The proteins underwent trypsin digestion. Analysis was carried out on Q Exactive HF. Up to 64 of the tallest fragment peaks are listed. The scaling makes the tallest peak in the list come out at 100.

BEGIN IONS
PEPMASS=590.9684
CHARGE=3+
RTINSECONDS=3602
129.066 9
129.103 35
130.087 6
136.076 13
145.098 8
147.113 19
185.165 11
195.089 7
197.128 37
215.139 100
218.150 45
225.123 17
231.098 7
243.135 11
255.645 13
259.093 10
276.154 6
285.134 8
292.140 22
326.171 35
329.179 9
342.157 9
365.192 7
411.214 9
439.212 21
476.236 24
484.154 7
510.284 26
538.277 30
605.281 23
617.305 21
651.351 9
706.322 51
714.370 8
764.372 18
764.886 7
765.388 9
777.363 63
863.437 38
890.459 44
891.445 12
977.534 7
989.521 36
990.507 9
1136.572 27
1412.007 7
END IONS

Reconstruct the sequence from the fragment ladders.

The precursor sits at m/z 590.9684 with charge 3+, so the neutral mass is 1769.883 Da.

Here is the y series, read from the C-terminus and starting from water plus a proton (19.018):
y1 147.113: +128.095 = K
y2 218.150: +71.037 = A
y4 476.236: +258.086 = tentatively E + E
y5 605.281: +129.045 = E
y6 706.322: +101.041 = T
y7 777.363: +71.041 = A
y8 890.459: +113.096 = L/I
y9 989.521: +99.062 = V
y10 1136.572: +147.051 = F
Delta mass, final y ion to intact peptide (MH+): 634.32 = a gap that this step does not resolve

These singly charged ions give only part of the sequence: [634.32 Da]FVLATE[258.086 Da]AK. L = Leu or Ile.

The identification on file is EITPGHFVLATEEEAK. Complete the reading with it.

634.32 = EITPGH (calculated 634.307)
258.086 = EE (calculated 258.085)
The peptide's calculated mass is 1769.884 Da.

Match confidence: 0.99
Peak annotations: 215.139 = a2+, 777.363 = y7+, 706.322 = y6+, 218.150 = y2+, 890.459 = y8+, 863.437 = b8-H2O+, 989.521 = y9+, 326.171 = b3-H2O+, 129.103 = y1-H2O+, 538.277 = PGHFV internal, 1136.572 = y10+, 476.236 = y4+, 605.281 = y5+, 292.140 = PGH internal, 617.305 = b6-H2O+, 439.212 = PGHF internal, 147.113 = y1+, 764.372 = b7-H2O+, 225.123 = b2-H2O+, 243.135 = b2+, 259.093 = EE internal, 765.388 = y14++ iso1, 329.179 = y3-H2O+, 342.157 = GHF internal, 714.370 = y13++, 285.134 = HF internal, 231.098 = TE internal, 195.089 = GH internal, 764.886 = y14++, 130.087 = y1-NH3+